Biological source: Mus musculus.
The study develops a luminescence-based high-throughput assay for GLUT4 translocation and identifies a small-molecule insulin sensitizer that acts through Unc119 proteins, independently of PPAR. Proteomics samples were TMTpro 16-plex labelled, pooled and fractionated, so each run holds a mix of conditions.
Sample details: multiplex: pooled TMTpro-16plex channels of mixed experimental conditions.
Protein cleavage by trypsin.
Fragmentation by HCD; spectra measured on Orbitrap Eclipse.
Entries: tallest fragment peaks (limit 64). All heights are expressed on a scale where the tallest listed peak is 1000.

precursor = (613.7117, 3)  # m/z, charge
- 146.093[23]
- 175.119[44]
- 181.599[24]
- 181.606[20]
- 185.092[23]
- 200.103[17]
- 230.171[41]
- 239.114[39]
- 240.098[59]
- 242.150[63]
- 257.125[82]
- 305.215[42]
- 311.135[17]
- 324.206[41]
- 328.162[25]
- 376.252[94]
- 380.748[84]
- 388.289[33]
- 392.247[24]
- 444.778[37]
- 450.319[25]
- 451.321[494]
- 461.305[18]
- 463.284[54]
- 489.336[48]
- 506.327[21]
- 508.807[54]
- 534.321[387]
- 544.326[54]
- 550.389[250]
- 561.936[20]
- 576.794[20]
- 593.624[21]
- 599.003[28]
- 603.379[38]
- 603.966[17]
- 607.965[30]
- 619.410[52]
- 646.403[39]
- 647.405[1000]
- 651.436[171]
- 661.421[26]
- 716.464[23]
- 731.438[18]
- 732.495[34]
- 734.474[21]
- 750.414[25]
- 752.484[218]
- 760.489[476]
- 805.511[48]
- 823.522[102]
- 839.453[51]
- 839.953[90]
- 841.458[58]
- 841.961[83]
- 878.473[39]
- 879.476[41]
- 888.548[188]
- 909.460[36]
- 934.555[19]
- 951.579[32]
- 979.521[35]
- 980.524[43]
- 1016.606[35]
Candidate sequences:
* (+304.21)-SAALIQQATTVK(+304.21) (0.99)
Modifications: a TMTpro tag on the N-terminus and a TMTpro tag on K12
Monoisotopic mass: 1838.1122 Da
Peptide ends: one end was not made by the enzyme
Assigned peaks:
- y1, 451.32
- y2, 550.39
- y3, 651.44
- y4, 752.48
- y5, 823.52
- y6, 951.58
- b1, 392.25
- b2, 463.28
- b3, 534.32
- b4, 647.41
- b5, 760.49
- b6, 888.55
- b7, 1016.61
- y4-H2O, 734.47
- y5-H2O, 805.51
- y6-NH3, 934.56
- a3, 506.33
- a4, 619.41
- a5, 732.50
- QA internal, 200.10
- IQ internal, 242.15
- QQ internal, 257.13
- QQA internal, 328.16
- cleaved tag, 305.22